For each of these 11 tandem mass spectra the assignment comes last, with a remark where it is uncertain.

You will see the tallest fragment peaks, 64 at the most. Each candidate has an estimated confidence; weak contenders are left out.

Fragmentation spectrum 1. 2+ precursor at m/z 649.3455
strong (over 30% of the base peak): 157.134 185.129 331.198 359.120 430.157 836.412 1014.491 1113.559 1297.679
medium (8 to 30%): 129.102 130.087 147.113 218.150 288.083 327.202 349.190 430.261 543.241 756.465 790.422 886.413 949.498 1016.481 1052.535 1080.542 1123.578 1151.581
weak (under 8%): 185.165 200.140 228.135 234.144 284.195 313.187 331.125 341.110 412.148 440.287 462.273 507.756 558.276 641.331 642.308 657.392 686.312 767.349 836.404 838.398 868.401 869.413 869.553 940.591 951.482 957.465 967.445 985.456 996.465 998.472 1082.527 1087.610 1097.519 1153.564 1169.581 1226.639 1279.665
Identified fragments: none
Best match: not identified

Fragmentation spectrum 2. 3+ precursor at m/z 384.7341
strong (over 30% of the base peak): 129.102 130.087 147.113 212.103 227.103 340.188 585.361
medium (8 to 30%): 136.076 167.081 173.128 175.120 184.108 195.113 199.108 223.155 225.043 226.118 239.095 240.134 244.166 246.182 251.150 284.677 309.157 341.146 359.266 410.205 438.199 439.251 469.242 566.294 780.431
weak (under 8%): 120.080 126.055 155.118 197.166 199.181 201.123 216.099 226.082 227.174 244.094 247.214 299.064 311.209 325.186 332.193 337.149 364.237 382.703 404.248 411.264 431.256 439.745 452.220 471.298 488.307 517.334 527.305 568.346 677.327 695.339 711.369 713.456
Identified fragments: none
Best match: not identified

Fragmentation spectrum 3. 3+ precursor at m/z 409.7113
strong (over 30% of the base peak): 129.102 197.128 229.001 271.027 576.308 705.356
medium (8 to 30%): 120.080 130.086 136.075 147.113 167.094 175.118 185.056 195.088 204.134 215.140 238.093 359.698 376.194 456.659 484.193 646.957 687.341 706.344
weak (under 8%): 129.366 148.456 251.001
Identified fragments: none
Best match: unidentified

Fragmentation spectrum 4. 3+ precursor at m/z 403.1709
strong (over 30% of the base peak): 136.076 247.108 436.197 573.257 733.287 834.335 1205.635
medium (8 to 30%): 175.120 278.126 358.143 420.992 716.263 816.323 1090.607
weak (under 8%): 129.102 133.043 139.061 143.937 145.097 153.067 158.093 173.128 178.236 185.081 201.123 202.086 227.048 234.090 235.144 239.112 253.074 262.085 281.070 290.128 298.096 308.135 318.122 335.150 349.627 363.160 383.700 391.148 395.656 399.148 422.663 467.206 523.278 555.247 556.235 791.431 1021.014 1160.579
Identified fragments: none
Best match: unassigned

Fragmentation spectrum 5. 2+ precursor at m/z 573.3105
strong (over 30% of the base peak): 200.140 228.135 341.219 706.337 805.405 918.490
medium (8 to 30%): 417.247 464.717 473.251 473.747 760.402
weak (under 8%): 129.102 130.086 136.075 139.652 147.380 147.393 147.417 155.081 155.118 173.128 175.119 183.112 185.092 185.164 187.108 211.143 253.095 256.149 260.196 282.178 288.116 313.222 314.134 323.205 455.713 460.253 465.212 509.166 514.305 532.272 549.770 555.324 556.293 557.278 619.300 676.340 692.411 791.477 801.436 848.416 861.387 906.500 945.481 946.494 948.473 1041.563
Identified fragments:
- 175.12: y1 +R
- 417.25: y3 +IE
- 532.27: y4 +D
- 619.30: y5 +S
- 706.34: y6 +S
- 805.41: y7 +V
- 918.49: y8 +L
- 228.14: b2 +NL
- 341.22: b3 +L
- 323.21: b3-H2O
- 200.14: a2
- 313.22: a3
- 187.11: int. VS
Best match: NLLVSSDIER (very strong)
PTMs: none; Theoretical neutral mass: 1144.6088 Da; Share of listed intensity explained: 70%; Backbone bonds with an ion: 7 of 9; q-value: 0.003; Order not fixed by the main ion series: N1-L2, I8-E9

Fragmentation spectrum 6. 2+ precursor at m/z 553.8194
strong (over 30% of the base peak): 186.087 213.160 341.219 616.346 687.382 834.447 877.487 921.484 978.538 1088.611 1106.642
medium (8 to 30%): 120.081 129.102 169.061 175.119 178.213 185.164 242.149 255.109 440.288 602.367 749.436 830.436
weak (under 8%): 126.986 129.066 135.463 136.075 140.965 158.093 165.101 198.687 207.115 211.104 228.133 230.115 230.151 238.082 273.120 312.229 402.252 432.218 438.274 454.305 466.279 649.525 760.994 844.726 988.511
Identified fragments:
- 175.12: y1 +R
- 402.25: y3 +LN
- 602.37: y5 +TV
- 749.44: y6 +F
- 877.49: y7 +Q
- 978.54: y8 +T
- 230.15: b2 +KT
- 158.09: y1-NH3
- 687.38: b6-H2O
- 1106.64: precursor
- 120.08: immonium F
Best match: KTQFTVLNR (strong)
PTMs: none; Theoretical neutral mass: 1105.6244 Da; Share of listed intensity explained: 38%; Backbone bonds with an ion: 6 of 8; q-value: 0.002; Order not fixed by the main ion series: T5-V6, L7-N8

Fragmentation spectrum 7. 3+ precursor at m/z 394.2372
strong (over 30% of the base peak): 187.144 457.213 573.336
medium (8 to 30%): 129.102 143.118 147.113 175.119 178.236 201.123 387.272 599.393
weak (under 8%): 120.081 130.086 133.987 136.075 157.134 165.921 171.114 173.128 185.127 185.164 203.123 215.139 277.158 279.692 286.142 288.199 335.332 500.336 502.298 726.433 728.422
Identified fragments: none
Best match: unidentified

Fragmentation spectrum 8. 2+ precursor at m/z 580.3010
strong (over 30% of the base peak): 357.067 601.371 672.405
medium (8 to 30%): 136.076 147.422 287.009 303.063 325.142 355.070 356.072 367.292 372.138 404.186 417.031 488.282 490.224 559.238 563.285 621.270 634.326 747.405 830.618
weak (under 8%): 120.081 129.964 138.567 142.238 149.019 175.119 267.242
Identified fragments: none
Best match: unidentified

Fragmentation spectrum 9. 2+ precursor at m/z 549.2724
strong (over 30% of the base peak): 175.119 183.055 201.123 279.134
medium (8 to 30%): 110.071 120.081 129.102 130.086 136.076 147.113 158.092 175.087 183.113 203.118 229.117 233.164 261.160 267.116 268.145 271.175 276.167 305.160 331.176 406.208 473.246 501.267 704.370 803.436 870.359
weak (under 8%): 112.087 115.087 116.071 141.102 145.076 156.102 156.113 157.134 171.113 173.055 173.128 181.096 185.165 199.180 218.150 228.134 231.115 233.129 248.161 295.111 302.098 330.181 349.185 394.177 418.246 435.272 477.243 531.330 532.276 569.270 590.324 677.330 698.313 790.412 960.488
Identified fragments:
- 175.12: y1 +R
- 349.19: y3 +SS
- 477.24: y4 +Q
- 590.32: y5 +L
- 704.37: y6 +N
- 803.44: y7 +V
- 295.11: b2 +M(ox)F
- 394.18: b3 +V
- 158.09: y1-NH3
- 331.18: y3-H2O
- 330.18: b3-CH4SO
- 267.12: a2
- 112.09: immonium R-NH3
- 120.08: immonium F
Best match: M(ox)FVNLQSSR (strong)
PTMs: oxidation on M1; Theoretical neutral mass: 1096.5335 Da; Share of listed intensity explained: 25%; Backbone bonds with an ion: 6 of 8; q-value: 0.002; Order not fixed by the main ion series: M1-F2

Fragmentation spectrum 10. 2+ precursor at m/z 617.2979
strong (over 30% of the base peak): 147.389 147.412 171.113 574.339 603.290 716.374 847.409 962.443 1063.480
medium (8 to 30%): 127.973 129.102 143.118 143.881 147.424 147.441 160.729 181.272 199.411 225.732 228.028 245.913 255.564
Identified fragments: none
Best match: no reliable match

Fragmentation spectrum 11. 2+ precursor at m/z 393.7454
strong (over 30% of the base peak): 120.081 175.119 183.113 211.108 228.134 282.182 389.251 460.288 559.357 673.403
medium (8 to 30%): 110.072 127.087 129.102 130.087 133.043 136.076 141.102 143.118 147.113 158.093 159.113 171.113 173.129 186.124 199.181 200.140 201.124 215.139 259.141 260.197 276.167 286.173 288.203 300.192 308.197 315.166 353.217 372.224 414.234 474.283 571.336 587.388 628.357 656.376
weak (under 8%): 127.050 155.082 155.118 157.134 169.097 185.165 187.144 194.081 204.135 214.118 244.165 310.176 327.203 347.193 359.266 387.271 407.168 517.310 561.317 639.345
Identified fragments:
- 175.12: y1 +R
- 276.17: y2 +T
- 389.25: y3 +L
- 460.29: y4 +A
- 559.36: y5 +V
- 673.40: y6 +N
- 228.13: b2 +LN
- 327.20: b3 +V
- 158.09: y1-NH3
- 259.14: y2-NH3
- 372.22: y3-NH3
- 656.38: y6-NH3
- 211.11: b2-NH3
- 310.18: b3-NH3
- 200.14: a2
- 143.12: int. VA-CO
- 171.11: int. VA
- 186.12: int. NV-CO
- 187.14: int. LT-CO
- 214.12: int. NV
- 215.14: int. LT
Best match: LNVALTR (strong)
PTMs: none; Theoretical neutral mass: 785.4759 Da; Share of listed intensity explained: 56%; Backbone bonds with an ion: 6 of 6; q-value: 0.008; Order not fixed by the main ion series: none

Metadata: Species in the dataset: Spodoptera frugiperda and Trichoplusia ni. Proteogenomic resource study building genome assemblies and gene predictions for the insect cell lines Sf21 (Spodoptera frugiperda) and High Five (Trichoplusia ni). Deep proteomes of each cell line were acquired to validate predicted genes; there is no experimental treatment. The protein sample was treated with trypsin for digestion. Peaks come from MaxQuant's processed lists, in which most multiply charged fragments are given as 1+.